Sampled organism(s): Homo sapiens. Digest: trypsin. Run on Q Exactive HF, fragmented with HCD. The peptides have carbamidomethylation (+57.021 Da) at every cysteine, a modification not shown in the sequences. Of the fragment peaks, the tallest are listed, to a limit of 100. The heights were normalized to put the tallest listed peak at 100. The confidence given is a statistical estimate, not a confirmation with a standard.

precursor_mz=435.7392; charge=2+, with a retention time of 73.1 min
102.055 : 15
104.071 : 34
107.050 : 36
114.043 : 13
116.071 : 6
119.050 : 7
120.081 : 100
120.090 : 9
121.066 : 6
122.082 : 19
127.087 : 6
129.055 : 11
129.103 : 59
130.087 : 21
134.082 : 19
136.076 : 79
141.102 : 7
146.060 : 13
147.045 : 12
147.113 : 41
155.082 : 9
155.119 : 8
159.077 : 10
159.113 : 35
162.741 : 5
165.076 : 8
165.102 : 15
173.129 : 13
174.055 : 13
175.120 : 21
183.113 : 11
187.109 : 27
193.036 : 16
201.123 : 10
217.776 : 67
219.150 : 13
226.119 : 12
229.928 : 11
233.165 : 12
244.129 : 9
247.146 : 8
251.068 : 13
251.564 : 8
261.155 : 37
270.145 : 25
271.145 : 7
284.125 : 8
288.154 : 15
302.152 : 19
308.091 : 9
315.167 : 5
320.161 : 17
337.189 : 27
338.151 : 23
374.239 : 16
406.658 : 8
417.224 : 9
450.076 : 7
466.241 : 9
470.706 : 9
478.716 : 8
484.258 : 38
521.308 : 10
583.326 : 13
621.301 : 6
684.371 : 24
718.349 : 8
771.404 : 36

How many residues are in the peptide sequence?
It contains 7 residues.

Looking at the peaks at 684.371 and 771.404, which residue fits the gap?
Delta = 87.033; match: serine (S) (residue mass 87.032).

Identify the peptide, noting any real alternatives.
VSTVFW(kyn)K, probability 90%

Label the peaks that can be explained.
147.113 y1
337.189 y2
484.258 y3
583.326 y4
684.371 y5
771.404 y6
187.109 b2
288.154 b3
129.103 y1-H2O
130.087 y1-NH3
320.161 y2-NH3
270.145 b3-H2O
159.113 a2
120.081 immonium F

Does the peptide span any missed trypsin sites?
There are none.